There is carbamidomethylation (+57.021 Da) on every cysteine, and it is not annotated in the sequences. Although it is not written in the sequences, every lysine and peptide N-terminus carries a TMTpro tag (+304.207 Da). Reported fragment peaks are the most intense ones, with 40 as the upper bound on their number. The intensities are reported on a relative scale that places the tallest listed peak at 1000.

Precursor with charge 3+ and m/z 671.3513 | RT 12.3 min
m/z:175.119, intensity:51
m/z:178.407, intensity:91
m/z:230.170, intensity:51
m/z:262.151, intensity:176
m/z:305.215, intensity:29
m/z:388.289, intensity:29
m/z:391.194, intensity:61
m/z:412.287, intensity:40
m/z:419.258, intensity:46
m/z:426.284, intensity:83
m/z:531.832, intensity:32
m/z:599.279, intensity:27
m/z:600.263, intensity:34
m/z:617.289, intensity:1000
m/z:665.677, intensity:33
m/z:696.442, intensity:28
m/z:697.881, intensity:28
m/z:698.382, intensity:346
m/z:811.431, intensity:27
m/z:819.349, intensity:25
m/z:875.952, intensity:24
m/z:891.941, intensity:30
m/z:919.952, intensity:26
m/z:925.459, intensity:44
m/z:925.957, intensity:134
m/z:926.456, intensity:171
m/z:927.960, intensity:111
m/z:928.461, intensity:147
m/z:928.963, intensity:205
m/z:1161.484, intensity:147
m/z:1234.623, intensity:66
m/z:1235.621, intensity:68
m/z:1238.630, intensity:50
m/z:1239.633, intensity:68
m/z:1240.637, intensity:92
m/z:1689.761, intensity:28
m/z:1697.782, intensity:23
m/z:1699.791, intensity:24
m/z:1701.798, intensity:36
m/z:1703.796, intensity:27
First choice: NKPNMSDPEESR (99%)
Modifications: only the fixed ones; Error: +1.5 ppm; Matched intensity: 57%; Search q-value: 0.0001; Precursor neutral mass: 2011.032 Da
Assignments:
m/z:175.119, intensity:51, ion:y1
m/z:178.407, intensity:91, ion:unknown
m/z:230.170, intensity:51, ion:unknown
m/z:262.151, intensity:176, ion:y2
m/z:305.215, intensity:29, ion:whole tag
m/z:388.289, intensity:29, ion:unknown
m/z:391.194, intensity:61, ion:y3
m/z:412.287, intensity:40, ion:unknown
m/z:419.258, intensity:46, ion:b1
m/z:426.284, intensity:83, ion:b2^2
m/z:531.832, intensity:32, ion:b4^2
m/z:599.279, intensity:27, ion:y5-H2O
m/z:600.263, intensity:34, ion:y5-NH3
m/z:617.289, intensity:1000, ion:y5
m/z:665.677, intensity:33, ion:parent-NH3^3
m/z:696.442, intensity:28, ion:unknown
m/z:697.881, intensity:28, ion:unknown
m/z:698.382, intensity:346, ion:b7^2
m/z:811.431, intensity:27, ion:b9^2
m/z:819.349, intensity:25, ion:y7
m/z:875.952, intensity:24, ion:b10^2
m/z:891.941, intensity:30, ion:unknown
m/z:919.952, intensity:26, ion:unknown
m/z:925.459, intensity:44, ion:unknown
m/z:925.957, intensity:134, ion:unknown
m/z:926.456, intensity:171, ion:unknown
m/z:927.960, intensity:111, ion:unknown
m/z:928.461, intensity:147, ion:unknown
m/z:928.963, intensity:205, ion:unknown
m/z:1161.484, intensity:147, ion:y10
m/z:1234.623, intensity:66, ion:unknown
m/z:1235.621, intensity:68, ion:unknown
m/z:1238.630, intensity:50, ion:unknown
m/z:1239.633, intensity:68, ion:unknown
m/z:1240.637, intensity:92, ion:unknown
m/z:1689.761, intensity:28, ion:unknown
m/z:1697.782, intensity:23, ion:unknown
m/z:1699.791, intensity:24, ion:unknown
m/z:1701.798, intensity:36, ion:unknown
m/z:1703.796, intensity:27, ion:unknown

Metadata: The specimen is from Homo sapiens. The protein sample was treated with trypsin for digestion. Acquisition details: instrument Orbitrap Fusion Lumos, fragmentation HCD.